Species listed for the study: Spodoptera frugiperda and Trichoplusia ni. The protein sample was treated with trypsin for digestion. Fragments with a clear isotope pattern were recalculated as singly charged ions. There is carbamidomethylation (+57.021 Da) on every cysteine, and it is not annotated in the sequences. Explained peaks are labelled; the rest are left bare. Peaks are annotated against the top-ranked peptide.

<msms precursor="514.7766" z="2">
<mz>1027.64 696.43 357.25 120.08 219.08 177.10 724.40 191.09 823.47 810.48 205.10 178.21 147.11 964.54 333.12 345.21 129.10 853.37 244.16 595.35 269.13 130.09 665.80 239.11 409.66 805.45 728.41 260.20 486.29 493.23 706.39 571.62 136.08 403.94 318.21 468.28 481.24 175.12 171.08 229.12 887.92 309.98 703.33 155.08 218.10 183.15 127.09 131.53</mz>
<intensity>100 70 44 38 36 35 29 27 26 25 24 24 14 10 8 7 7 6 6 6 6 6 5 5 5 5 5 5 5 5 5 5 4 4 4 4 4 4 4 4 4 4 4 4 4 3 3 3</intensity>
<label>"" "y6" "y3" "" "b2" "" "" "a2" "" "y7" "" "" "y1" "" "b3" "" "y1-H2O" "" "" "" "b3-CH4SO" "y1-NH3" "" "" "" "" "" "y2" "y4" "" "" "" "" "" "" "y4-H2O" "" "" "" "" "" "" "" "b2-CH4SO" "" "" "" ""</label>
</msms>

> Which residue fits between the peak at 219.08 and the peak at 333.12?
The spacing comes out at 114.04. That corresponds to asparagine (N), residue mass 114.04.

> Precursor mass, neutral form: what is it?
Taking the proton mass 1.00728 off the m/z and then multiplying by 2 gives 1027.539 Da.

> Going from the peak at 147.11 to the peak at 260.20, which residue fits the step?
A gap of 113.09 fits leucine or isoleucine (L/I), residue mass 113.08.

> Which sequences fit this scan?
- M[Oxidation]ANPLEPIK, confident